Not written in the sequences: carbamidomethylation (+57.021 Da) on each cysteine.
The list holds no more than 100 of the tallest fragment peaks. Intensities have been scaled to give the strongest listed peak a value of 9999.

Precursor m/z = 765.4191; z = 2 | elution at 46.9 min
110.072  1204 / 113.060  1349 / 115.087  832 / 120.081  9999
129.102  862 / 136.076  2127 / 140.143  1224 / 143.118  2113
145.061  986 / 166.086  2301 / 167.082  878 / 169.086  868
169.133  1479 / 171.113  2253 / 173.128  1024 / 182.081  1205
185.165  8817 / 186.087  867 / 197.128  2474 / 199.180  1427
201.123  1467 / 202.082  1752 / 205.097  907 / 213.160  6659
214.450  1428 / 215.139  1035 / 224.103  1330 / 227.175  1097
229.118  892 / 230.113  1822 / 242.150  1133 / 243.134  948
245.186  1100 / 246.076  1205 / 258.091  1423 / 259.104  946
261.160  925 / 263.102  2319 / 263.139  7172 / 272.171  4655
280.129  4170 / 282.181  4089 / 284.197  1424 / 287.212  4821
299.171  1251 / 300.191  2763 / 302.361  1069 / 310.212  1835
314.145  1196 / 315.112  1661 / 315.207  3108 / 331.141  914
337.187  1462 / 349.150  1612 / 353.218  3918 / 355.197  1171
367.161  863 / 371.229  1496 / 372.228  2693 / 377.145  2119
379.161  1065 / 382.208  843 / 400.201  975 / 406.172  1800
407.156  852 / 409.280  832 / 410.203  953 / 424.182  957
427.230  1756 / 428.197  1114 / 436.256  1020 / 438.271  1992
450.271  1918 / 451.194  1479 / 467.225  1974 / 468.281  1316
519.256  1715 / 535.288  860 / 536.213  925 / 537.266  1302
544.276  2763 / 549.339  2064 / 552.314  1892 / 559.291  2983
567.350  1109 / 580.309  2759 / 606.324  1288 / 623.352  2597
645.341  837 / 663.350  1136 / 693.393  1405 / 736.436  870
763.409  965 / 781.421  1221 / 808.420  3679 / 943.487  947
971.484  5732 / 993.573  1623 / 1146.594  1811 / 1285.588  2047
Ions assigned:
120.081: imm F
166.086: y1
185.165: a2
213.160: b2
242.150: internal ALG
259.104: internal GSN
263.102: y2-17
280.129: y2
282.181: b3-18
299.171: internal NAL
300.191: b3
310.212: internal PVI
314.145: internal QNA
349.150: y3-18
353.218: b4-18
355.197: internal SAPV
367.161: y3
371.229: b4
406.172: y4-18
407.156: y4-17
424.182: y4
427.230: internal IQNA
438.271: internal PVIQ
450.271: b5-18
468.281: b5
519.256: y5-18
537.266: y5
549.339: b6-18
552.314: internal PVIQN
567.350: b6
623.352: internal PVIQNA
993.573: b10
Hits:
* VISAPVIQNALGSNF | 99%
Bonds covered: 10 of 14 | From protein: Protein translocase subunit SecD (secD, A0A128WSD9) | Protein positions: 394-408 | Protein's organism: Legionella pneumophila | Order taken from the database: V1-I2, I7-A10

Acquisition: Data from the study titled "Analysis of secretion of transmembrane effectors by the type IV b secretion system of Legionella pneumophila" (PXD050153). Sample origin: Legionella pneumophila. Protein cleavage by trypsin. How were the spectra acquired? On Q Exactive, using HCD.